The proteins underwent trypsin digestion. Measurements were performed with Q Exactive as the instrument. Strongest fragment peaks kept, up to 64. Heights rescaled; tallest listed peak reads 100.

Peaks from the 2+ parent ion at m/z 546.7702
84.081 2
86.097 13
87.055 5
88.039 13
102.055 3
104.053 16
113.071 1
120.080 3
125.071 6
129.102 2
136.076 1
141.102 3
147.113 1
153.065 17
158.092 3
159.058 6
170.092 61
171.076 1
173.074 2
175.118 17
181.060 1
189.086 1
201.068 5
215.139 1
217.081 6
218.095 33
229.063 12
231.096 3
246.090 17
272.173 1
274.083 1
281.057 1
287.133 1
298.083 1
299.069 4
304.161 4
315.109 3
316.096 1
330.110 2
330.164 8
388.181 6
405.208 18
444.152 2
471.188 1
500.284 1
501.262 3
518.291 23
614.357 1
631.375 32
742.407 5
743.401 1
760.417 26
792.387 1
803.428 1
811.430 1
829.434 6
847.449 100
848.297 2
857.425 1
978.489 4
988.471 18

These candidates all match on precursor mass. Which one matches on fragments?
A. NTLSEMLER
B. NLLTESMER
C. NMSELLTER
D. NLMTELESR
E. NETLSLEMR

C.

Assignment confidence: secure
Peak annotations:
* 86.097 = imm(L/I)
* 87.055 = a1
* 102.055 = imm(E)
* 104.053 = imm(M)
* 158.092 = y1-17
* 175.118 = y1
* 189.086 = SE-28 internal
* 215.139 = LT internal
* 217.081 = SE internal
* 218.095 = a2
* 229.063 = b2-17
* 231.096 = TE internal
* 246.090 = b2
* 287.133 = y2-17
* 304.161 = y2
* 315.109 = b3-18
* 316.096 = b3-17
* 330.164 = SEL internal
* 388.181 = y3-17
* 405.208 = y3
* 444.152 = b4-18
* 500.284 = y4-18
* 501.262 = y4-17
* 518.291 = y4
* 631.375 = y5
* 742.407 = y6-18
* 760.417 = y6
* 829.434 = y7-18
* 847.449 = y7
* 978.489 = y8